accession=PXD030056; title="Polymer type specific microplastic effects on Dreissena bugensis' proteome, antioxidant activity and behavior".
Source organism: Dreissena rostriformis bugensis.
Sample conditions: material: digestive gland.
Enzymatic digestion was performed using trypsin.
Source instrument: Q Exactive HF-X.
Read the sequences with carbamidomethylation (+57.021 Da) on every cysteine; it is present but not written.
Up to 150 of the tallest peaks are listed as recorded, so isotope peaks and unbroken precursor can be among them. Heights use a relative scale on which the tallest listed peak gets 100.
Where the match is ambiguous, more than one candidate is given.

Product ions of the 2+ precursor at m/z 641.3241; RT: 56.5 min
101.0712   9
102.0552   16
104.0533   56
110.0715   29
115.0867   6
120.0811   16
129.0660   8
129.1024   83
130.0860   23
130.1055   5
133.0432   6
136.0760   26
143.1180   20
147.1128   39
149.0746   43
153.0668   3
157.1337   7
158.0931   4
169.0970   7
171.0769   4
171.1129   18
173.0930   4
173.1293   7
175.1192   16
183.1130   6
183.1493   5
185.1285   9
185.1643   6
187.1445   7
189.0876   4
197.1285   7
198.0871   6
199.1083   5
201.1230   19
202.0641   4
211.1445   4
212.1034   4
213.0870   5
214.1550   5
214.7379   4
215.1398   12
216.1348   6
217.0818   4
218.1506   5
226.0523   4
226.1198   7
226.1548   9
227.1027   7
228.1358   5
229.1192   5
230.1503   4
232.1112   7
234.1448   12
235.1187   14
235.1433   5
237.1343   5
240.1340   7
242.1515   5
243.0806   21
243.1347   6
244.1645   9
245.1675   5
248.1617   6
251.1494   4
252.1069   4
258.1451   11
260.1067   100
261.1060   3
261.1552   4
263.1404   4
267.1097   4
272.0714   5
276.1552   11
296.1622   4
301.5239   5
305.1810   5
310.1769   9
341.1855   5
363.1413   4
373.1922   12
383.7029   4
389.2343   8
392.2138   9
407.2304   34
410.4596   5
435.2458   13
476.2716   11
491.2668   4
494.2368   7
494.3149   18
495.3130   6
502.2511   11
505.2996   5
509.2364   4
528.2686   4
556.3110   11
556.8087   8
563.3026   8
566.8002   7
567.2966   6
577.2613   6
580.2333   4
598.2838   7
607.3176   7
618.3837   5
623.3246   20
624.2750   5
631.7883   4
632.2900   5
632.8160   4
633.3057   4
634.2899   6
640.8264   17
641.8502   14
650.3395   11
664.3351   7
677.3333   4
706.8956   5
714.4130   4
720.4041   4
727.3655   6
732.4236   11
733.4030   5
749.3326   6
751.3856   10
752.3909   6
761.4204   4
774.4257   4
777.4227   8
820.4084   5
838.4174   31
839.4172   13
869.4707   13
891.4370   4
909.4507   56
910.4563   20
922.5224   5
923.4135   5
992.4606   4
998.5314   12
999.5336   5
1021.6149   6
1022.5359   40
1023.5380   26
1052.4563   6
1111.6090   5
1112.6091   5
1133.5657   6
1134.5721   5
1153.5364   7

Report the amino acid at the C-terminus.
That is lysine (K).

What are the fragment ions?
y1 +K 147.11
y2 +E 276.16
y3 +L 389.23
y4 +S 476.27
y5 +S 563.30
y6 +S 650.34
y7 +T 751.39
y8 +S 838.42
y9 +A 909.45
y10 +I 1022.54
b2 +MQ 260.11
b3 +I 373.19
y1-H2O 129.10
y1-NH3 130.09
y2-H2O 258.15
y6-NH3 633.31
y8-H2O 820.41
y9-H2O 891.44
y11-NH3 1133.57
y11-H2O²⁺ 566.80
b2-NH3 243.08
a2 232.11
prec-NH3²⁺ 632.82
imm Q 101.07
imm E 102.06
imm M 104.05
y1-H2O 13C 130.11
y11-H2O²⁺ 13C 567.30
y7 13C 752.39
y8 13C 839.42
y9 13C 910.46
y10 13C 1023.54
y11-NH3 13C 1134.57

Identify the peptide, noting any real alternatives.
MQIASTSSSLEK
Chance of being right: 0.99
Competing matches: nothing close